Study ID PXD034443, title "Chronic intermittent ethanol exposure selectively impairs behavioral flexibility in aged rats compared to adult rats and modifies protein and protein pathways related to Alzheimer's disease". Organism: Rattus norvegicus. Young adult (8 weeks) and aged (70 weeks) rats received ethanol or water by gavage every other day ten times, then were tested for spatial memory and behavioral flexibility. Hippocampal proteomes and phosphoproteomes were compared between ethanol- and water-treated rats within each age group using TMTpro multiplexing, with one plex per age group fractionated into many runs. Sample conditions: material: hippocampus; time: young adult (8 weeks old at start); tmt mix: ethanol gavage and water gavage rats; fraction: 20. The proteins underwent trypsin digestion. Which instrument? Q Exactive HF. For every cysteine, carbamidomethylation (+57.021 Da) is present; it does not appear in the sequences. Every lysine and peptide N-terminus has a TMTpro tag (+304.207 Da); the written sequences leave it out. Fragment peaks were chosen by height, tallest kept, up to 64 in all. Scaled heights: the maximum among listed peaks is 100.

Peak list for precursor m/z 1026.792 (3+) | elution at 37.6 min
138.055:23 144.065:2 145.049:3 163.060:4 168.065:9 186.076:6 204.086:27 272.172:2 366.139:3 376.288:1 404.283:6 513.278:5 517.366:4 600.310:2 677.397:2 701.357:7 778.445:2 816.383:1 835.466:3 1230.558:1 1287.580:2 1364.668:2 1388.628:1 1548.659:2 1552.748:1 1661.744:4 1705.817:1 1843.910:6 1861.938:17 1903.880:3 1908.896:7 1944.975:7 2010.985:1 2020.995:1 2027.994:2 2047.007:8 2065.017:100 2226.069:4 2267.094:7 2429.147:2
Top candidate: VICTGPN(HexNAc2Hex5)DTSPGSPR - very likely, 90%
Modifications: an N-glycan of composition HexNAc2Hex5 on N7
Elemental formula: C117[13C]7H205N23[15N]2O62S
Monoisotopic mass: 3077.3553 Da
Matched intensity: 75%
From protein: Glutamate receptor ionotropic, NMDA 1 (Grin1, P35439)
Residues: 434-448
Observed mass: 3077.354 Da
Stretches of unproven order: P6-N7, P11-S13, P14-R15
Assignments:
138.055 23 ox HexNAc fragment
144.065 2 ox HexNAc fragment
145.049 3 ?
163.060 4 ?
168.065 9 ox HexNAc-2H2O
186.076 6 ox HexNAc-H2O
204.086 27 ox HexNAc
272.172 2 y2+
366.139 3 ox HexHexNAc
376.288 1 a1+
404.283 6 b1+
513.278 5 y5+
517.366 4 b2+
600.310 2 y6+
677.397 2 b3+
701.357 7 y7+
778.445 2 b4+
816.383 1 y8+
835.466 3 b5+
1230.558 1 ?
1287.580 2 ?
1364.668 2 ?
1388.628 1 ?
1548.659 2 ?
1552.748 1 ?
1661.744 4 ?
1705.817 1 ?
1843.910 6 ?
1861.938 17 Y0+
1903.880 3 ?
1908.896 7 ?
1944.975 7 ?
2010.985 1 ?
2020.995 1 ?
2027.994 2 ?
2047.007 8 ?
2065.017 100 Y1+
2226.069 4 ?
2267.094 7 ?
2429.147 2 ?